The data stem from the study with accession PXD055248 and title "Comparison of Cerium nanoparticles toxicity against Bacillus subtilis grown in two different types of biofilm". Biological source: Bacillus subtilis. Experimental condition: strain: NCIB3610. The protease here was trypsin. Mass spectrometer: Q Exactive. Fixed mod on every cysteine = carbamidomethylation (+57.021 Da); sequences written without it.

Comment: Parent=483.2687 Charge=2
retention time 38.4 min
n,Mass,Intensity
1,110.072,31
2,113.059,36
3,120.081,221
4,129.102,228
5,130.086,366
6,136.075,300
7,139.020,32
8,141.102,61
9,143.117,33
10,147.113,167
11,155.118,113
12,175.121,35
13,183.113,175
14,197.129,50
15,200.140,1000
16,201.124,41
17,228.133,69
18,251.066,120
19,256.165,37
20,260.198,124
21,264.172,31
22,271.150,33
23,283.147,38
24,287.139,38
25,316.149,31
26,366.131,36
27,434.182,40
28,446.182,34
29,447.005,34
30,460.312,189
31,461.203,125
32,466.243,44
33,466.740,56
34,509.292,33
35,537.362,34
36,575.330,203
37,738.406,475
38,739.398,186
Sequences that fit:
  NIYDSLLK [98%]
Elemental formula: C44H72N10O14
Mass error: -0.1 ppm
Bonds covered: 5 of 7
Protein match: Phosphoserine phosphatase RsbU (rsbU, P40399)
Labelled peaks:
y1-H2O 129.102
y1-NH3 130.086
immonium Y 136.075
y1 147.113
int SL-H2O 183.113
a2 200.140
int SL 201.124
b2 228.133
y2 260.198
int DSL 316.149
int YDS 366.131
y4 460.312
y5 575.330
y6 738.406